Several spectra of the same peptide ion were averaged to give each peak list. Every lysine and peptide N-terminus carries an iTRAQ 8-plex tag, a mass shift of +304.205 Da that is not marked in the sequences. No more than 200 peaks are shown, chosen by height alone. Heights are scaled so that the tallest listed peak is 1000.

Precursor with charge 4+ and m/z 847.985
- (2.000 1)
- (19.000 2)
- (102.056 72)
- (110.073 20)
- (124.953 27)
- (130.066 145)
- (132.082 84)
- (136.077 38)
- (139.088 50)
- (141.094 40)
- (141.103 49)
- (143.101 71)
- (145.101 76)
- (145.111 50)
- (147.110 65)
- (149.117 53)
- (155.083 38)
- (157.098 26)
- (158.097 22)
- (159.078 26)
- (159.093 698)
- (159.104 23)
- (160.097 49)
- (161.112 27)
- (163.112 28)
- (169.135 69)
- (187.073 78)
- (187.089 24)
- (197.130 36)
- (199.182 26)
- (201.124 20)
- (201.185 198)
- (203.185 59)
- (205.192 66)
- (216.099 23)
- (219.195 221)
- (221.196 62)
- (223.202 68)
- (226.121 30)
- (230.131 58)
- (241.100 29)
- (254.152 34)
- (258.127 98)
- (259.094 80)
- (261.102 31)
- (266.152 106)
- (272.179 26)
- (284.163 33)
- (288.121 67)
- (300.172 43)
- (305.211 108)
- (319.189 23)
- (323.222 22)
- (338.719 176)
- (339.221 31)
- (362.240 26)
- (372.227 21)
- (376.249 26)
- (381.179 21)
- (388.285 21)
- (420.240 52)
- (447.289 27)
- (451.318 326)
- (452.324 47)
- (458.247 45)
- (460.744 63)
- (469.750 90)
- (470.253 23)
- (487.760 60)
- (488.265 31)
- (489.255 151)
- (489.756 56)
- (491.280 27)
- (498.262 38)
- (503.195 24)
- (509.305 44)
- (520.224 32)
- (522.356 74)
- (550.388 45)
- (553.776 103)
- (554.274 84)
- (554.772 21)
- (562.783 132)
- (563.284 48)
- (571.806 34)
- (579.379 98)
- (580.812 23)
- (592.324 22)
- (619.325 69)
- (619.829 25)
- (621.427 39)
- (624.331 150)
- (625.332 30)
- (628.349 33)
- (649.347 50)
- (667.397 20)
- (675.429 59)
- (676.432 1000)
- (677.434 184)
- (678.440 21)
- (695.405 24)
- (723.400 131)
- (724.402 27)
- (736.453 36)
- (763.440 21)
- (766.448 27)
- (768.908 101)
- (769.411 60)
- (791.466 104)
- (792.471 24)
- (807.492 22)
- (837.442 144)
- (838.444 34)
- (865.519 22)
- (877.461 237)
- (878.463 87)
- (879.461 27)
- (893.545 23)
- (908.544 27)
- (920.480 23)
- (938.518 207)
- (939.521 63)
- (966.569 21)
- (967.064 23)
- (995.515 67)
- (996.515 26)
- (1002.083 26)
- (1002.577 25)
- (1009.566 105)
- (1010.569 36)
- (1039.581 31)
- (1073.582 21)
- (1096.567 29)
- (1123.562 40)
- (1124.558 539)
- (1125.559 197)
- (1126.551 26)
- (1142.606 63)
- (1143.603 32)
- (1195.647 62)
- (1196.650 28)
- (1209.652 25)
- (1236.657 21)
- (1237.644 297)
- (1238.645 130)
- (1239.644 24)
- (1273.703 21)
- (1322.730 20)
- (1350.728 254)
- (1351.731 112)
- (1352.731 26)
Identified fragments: 451.318 = y1+, 550.388 = y2+, 621.427 = y3+, 736.453 = y4+, 807.492 = y5+, 908.544 = y6+, 1039.581 = y7+, 966.569 = y12++, 1002.083 = y13++, 420.240 = b1+, 491.280 = b2+, 592.324 = b3+, 649.347 = b4+, 877.461 = b6+, 1073.582 = b8+, 1273.703 = b10+, 1142.606 = b9-H2O+, 305.211 = whole tag, 452.324 = y1+ isotope, 878.463 = b6+ isotope, 879.461 = b6+ 2nd isotope, 967.064 = y12++ isotope, 1002.577 = y13++ isotope, 1143.603 = b9-H2O+ isotope
Likeliest peptide: DATGIDPVSLIAFDKVVMTADAVK
Confidence in the match: 0.90
PTMs: only the fixed ones | Explained intensity: 13% | Bond coverage: 16 of 23 | Protein: Large ribosomal subunit protein uL4 (rplD, P60723) | Location: 171-194 | Organism: Escherichia coli

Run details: organism=Escherichia coli. Peptides were fragmented with HCD.